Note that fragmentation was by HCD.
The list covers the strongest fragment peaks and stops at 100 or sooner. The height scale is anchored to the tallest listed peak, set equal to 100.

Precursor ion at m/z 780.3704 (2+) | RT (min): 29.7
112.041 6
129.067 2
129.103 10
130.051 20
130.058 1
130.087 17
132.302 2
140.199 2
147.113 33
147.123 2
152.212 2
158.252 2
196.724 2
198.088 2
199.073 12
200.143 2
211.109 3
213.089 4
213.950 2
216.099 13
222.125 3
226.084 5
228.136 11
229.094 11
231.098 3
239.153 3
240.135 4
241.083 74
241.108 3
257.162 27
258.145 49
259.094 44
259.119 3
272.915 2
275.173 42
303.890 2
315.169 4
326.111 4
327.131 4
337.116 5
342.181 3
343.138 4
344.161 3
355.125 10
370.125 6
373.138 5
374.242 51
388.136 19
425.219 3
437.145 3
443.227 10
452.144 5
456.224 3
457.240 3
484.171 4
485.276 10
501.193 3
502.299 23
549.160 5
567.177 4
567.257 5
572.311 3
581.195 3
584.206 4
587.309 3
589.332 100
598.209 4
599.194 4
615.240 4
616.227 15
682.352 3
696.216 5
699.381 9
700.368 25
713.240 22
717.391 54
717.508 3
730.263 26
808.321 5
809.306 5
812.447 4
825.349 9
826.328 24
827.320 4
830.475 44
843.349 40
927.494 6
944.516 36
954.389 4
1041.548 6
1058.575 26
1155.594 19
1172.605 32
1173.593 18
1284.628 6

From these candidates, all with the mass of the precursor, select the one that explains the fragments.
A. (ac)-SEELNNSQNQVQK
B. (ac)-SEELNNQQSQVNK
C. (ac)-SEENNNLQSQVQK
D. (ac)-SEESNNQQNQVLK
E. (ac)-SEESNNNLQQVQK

(ac)-SEENNNLQSQVQK, choice C.

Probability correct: 0.99
Matched peaks: 147.113 = y1 | 275.173 = y2 | 374.242 = y3 | 502.299 = y4 | 589.332 = y5 | 717.391 = y6 | 830.475 = y7 | 944.516 = y8 | 1058.575 = y9 | 1172.605 = y10 | 130.051 = b1 | 259.094 = b2 | 388.136 = b3 | 616.227 = b5 | 730.263 = b6 | 843.349 = b7 | 129.103 = y1-H2O | 130.087 = y1-NH3 | 257.162 = y2-H2O | 258.145 = y2-NH3 | 485.276 = y4-NH3 | 572.311 = y5-NH3 | 699.381 = y6-H2O | 700.368 = y6-NH3 | 927.494 = y8-NH3 | 1041.548 = y9-NH3 | 1155.594 = y10-NH3 | 1284.628 = y11-NH3 | 241.083 = b2-H2O | 370.125 = b3-H2O | 484.171 = b4-H2O | 598.209 = b5-H2O | 599.194 = b5-NH3 | 713.240 = b6-NH3 | 825.349 = b7-H2O | 826.328 = b7-NH3 | 954.389 = b8-NH3 | 231.098 = a2 | 198.088 = int(QS-H2O) | 216.099 = int(QS) | 228.136 = int(NL) | 229.094 = int(NN) | 315.169 = int(SQV) | 342.181 = int(NNL) | 343.138 = int(NNN) | 355.125 = int(EEN-H2O) | 373.138 = int(EEN) | 443.227 = int(NLQS) | 456.224 = int(NNNL) | 457.240 = int(LQSQ)